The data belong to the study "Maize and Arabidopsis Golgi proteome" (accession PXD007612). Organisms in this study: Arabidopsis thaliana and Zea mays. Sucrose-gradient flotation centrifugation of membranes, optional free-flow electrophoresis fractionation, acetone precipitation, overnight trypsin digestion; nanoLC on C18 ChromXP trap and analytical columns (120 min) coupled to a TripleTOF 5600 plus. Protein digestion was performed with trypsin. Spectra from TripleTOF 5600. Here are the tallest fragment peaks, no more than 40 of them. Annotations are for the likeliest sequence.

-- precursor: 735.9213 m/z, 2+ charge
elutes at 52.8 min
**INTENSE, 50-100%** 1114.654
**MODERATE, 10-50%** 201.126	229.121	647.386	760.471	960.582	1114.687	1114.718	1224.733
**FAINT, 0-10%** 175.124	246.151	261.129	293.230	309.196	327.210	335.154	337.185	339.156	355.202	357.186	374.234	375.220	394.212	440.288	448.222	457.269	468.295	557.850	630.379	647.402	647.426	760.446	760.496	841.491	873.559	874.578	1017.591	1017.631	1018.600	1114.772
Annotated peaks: 1114.654 (y10) | 647.386 (y5) | 201.126 (a2) | 760.471 (y6) | 229.121 (b2) | 960.582 (y8) | 1224.733 (y11-H2O) | 355.202 (int PGSI) | 357.186 (b3) | 557.850 (y10++) | 873.559 (y7) | 1017.591 (y9) | 630.379 (y5-NH3) | 175.124 (y1) | 339.156 (b3-H2O) | 261.129 (int PY)
First choice: DIQPGSIIPYLVR
ID confidence: 99%
Elemental formula: C68H111N17O19 | Calculated mass: 1469.8242 Da | Precursor error: +2.6 ppm | Intensity explained: 58% | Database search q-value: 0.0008 | Measured neutral mass: 1469.828 Da